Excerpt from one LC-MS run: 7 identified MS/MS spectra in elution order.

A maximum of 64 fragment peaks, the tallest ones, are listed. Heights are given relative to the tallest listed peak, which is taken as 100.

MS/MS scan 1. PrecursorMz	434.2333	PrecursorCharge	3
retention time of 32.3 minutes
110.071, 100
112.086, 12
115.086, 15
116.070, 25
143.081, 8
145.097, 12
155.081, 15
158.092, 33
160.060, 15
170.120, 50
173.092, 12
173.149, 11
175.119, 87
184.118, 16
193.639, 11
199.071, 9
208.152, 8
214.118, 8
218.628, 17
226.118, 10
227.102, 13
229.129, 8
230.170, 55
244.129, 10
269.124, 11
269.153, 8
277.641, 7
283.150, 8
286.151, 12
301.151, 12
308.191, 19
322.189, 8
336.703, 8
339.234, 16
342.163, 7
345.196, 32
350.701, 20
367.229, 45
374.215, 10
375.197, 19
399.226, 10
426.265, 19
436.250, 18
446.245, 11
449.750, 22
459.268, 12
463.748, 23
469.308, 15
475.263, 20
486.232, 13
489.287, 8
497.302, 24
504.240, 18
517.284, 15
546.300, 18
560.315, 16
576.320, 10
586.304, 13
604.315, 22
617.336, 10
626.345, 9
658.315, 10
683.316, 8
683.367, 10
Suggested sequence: (+229.16)-RGAEGPEAER (99%)
Matched intensity: 35%
Protein: Plakophilin-3 (PKP3, Q9Y446)
Marked peaks: 175.12 -> y1+; 230.17 -> whole tag; 158.09 -> y1-NH3+; 497.30 -> b3-NH3+; 463.75 -> b7++; 350.70 -> b5++; 426.27 -> b2-NH3+; 375.20 -> y3+; 504.24 -> y4+; 486.23 -> y4-H2O+; 112.09 -> R-NH3 immonium; 286.15 -> y2-H2O+; 301.15 -> y5++; 193.64 -> b1++; 658.32 -> y6+; 683.37 -> b5-NH3+; 399.23 -> b6++; 626.35 -> b4-NH3+; 322.19 -> b4++

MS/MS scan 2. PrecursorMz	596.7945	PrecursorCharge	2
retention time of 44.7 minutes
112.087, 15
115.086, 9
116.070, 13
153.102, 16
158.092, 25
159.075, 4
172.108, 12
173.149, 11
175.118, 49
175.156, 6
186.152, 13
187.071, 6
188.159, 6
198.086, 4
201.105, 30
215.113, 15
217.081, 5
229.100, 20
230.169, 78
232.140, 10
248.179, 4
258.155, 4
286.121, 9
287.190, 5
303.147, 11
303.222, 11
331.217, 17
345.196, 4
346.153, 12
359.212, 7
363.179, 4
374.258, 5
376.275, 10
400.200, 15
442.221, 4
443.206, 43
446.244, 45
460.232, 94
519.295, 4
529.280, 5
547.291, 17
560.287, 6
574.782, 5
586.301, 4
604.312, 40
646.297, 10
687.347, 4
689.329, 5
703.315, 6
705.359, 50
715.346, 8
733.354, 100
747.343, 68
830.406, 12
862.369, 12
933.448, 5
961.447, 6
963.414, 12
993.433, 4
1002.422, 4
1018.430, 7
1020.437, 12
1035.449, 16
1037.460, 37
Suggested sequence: (+229.16)-TDTGEPMGR (99%)
Matched intensity: 75%
Protein: Heat shock protein HSP 90-alpha (HSP90AA1, P07900)
Marked peaks: 733.35 -> b5+; 460.23 -> y4+; 230.17 -> whole tag; 747.34 -> y7+; 705.36 -> a5+; 175.12 -> y1+; 446.24 -> b2+; 443.21 -> y4-NH3+; 604.31 -> b4+; 201.11 -> internal-PM-CO; 158.09 -> y1-NH3+; 229.10 -> internal-PM; 331.22 -> b1+; 547.29 -> b3+; 215.11 -> y2-NH3+; 112.09 -> R-NH3 immonium; 346.15 -> y3-NH3+; 830.41 -> b6+; 862.37 -> y8+; 303.22 -> a1+; 232.14 -> y2+; 646.30 -> y6+; 286.12 -> internal-PMG; 715.35 -> b5-H2O+; 961.45 -> b7+; 187.07 -> internal-GE; 933.45 -> a7+; 529.28 -> b3-H2O+; 217.08 -> internal-DT; 363.18 -> y3+; 519.30 -> a3+; 442.22 -> y4-H2O+; 159.08 -> internal-TG; 586.30 -> b4-H2O+

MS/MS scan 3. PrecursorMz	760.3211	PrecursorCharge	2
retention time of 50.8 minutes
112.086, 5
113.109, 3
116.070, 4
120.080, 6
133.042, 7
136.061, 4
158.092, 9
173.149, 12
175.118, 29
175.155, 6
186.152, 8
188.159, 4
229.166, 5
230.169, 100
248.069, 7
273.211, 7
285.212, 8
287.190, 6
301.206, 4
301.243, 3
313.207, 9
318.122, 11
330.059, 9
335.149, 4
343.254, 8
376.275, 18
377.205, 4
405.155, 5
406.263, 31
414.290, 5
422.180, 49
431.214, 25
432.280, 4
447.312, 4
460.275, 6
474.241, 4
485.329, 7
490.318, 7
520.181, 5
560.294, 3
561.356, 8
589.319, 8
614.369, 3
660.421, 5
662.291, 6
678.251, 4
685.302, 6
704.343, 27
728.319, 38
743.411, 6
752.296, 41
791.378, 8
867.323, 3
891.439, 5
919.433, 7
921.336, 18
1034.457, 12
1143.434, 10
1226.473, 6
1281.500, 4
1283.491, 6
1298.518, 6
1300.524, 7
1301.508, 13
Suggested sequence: (+229.16)-M(+15.99)FEDSQDSC(+57.02)R (99%)
Matched intensity: 55%
Protein: Nuclear autoantigen Sp-100 (SP100, P23497)
Marked peaks: 230.17 -> whole tag; 422.18 -> y3+; 752.30 -> y6+; 728.32 -> precursor-CH4SO++; 175.12 -> y1+; 704.34 -> b4-CH4SO+; 1034.46 -> b7-CH4SO+; 318.12 -> y2-NH3+; 1143.43 -> y9+; 158.09 -> y1-NH3+; 589.32 -> b3-CH4SO+; 791.38 -> b5-CH4SO+; 919.43 -> b6-CH4SO+; 133.04 -> C(cam) immonium; 120.08 -> F immonium; 460.28 -> b2-CH4SO+; 112.09 -> R-NH3 immonium; 520.18 -> y4-NH3+; 405.16 -> y3-NH3+; 335.15 -> y2+; 377.21 -> b1+; 867.32 -> y7+

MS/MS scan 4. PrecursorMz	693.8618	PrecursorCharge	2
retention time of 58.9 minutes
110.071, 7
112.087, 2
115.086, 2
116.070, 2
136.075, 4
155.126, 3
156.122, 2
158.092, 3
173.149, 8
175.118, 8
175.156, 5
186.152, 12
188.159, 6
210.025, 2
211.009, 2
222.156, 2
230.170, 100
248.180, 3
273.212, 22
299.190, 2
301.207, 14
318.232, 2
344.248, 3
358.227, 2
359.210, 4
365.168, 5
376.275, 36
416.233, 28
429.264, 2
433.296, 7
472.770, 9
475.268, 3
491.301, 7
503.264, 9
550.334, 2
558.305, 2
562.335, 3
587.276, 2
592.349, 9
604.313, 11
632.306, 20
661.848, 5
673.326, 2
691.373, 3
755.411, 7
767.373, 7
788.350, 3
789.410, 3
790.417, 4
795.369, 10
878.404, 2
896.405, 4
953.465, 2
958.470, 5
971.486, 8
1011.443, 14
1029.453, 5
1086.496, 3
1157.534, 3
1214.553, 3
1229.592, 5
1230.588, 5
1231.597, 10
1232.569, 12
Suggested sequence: (+229.16)-ADSEYTDK(+229.16) (99%)
Matched intensity: 62%
Protein: Ephrin type-B receptor 2 (EPHB2, P29323)
Marked peaks: 230.17 -> whole tag; 376.28 -> y1+; 416.23 -> b2+; 273.21 -> a1+; 632.31 -> b4+; 301.21 -> b1+; 1011.44 -> b7+; 604.31 -> a4+; 795.37 -> b5+; 503.26 -> b3+; 592.35 -> y3+; 971.49 -> y6+; 755.41 -> y4+; 491.30 -> y2+; 767.37 -> a5+; 136.08 -> Y immonium; 475.27 -> a3+; 878.40 -> b6-H2O+

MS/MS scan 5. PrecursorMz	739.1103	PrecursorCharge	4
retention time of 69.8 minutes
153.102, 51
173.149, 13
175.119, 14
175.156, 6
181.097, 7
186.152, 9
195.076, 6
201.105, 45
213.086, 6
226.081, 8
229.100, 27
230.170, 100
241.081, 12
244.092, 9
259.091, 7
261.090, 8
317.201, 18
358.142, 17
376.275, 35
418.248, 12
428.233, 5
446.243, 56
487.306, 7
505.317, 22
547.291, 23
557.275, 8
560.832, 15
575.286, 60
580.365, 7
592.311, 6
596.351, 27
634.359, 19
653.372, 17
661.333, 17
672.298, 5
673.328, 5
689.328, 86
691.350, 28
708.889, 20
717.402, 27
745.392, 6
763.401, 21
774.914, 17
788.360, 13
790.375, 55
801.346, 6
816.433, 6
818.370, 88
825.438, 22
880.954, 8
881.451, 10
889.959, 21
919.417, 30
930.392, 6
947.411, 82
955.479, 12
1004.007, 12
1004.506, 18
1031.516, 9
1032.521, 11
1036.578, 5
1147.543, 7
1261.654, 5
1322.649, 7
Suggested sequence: (+229.16)-SEENEEPMETDQNAK(+229.16)EEEK(+229.16) (99%)
Matched intensity: 84%
Protein: Heat shock 70 kDa protein 4 (HSPA4, P34932)
Marked peaks: 230.17 -> whole tag; 818.37 -> b5+; 689.33 -> b4+; 947.41 -> b6+; 575.29 -> b3+; 446.24 -> b2+; 790.38 -> a5+; 201.11 -> internal-PM-CO; 376.28 -> y1+; 919.42 -> a6+; 229.10 -> internal-PM; 717.40 -> y8++; 596.35 -> y6++; 547.29 -> a3+; 825.44 -> y10++; 505.32 -> y2+; 763.40 -> y4+; 889.96 -> y11++; 708.89 -> y8-NH3++; 634.36 -> y3+; 1004.51 -> y13++ isotope; 317.20 -> b1+; 661.33 -> a4+; 358.14 -> internal-EPM; 774.91 -> y9++; 653.37 -> y7++; 560.83 -> y5++; 418.25 -> a2+; 241.08 -> internal-EE-H2O; 955.48 -> y12++; 1004.01 -> y13++; 881.45 -> y11-NH3++; 244.09 -> internal-EN; 261.09 -> internal-ME; 880.95 -> y11-H2O++; 226.08 -> internal-EN-H2O; 557.28 -> b3-H2O+; 487.31 -> y2-H2O+; 259.09 -> internal-EE; 745.39 -> y4-H2O+; 816.43 -> y10-H2O++; 930.39 -> b6-NH3+; 801.35 -> b5-NH3+; 428.23 -> b2-H2O+; 672.30 -> b4-NH3+

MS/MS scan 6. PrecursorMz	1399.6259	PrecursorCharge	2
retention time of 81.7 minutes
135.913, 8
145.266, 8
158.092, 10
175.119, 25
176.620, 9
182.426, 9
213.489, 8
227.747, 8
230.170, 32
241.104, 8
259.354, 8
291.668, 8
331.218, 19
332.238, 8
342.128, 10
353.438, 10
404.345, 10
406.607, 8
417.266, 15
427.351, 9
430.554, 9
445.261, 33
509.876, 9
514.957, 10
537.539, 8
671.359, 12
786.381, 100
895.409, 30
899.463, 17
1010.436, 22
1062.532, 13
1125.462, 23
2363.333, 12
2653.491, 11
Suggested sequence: (+229.16)-TNPEDIYPSNPTDDDVSSGSSSER (90%)
Matched intensity: 67%
Protein: CD44 antigen (CD44, P16070)
Marked peaks: 786.38 -> b5+; 445.26 -> b2+; 230.17 -> whole tag; 895.41 -> y9+; 175.12 -> y1+; 1125.46 -> y11+; 1010.44 -> y10+; 331.22 -> b1+; 899.46 -> b6+; 417.27 -> a2+; 1062.53 -> b7+; 671.36 -> b4+; 342.13 -> internal-PED; 158.09 -> y1-NH3+

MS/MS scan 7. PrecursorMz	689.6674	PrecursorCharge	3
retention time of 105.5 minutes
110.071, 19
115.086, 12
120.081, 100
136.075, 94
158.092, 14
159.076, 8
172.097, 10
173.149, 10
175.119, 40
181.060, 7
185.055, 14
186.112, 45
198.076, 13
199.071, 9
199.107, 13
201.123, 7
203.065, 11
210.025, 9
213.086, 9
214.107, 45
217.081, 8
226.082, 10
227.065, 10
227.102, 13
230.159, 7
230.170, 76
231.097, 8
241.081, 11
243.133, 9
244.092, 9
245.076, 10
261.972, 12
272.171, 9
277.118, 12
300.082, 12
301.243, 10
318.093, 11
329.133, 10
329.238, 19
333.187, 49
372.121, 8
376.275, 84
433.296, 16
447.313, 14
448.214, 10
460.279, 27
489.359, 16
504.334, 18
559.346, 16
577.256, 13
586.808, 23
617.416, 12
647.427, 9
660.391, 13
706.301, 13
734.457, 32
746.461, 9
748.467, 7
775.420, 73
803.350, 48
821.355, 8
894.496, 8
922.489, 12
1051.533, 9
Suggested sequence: (+229.16)-VMVTDFENVPEEDGTR (99%)
Matched intensity: 42%
Protein: Proprotein convertase subtilisin/kexin type 9 (PCSK9, Q8NBP7)
Marked peaks: 120.08 -> F immonium; 230.17 -> whole tag; 775.42 -> b5+; 333.19 -> y3+; 803.35 -> y7+; 175.12 -> y1+; 460.28 -> b2+; 329.24 -> b1+; 559.35 -> b3+; 158.09 -> y1-NH3+; 660.39 -> b4+; 706.30 -> y6+; 577.26 -> y5+; 922.49 -> b6+; 301.24 -> a1+; 448.21 -> y4+; 1051.53 -> b7+; 894.50 -> a6+

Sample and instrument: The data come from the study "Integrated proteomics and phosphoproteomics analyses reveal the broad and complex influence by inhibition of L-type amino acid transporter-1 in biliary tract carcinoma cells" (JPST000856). Origin (species): Homo sapiens. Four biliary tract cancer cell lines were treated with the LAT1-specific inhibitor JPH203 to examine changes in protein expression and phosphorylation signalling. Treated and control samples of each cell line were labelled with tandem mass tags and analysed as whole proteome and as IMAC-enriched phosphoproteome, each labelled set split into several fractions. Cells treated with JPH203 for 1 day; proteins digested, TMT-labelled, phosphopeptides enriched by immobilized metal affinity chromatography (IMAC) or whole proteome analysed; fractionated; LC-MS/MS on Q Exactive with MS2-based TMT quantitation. Recorded for this sample: strain: HuCCT1; material: biliary tract cancer cells; extract: whole proteome. Enzymatic digestion was performed using trypsin. Run on Q Exactive.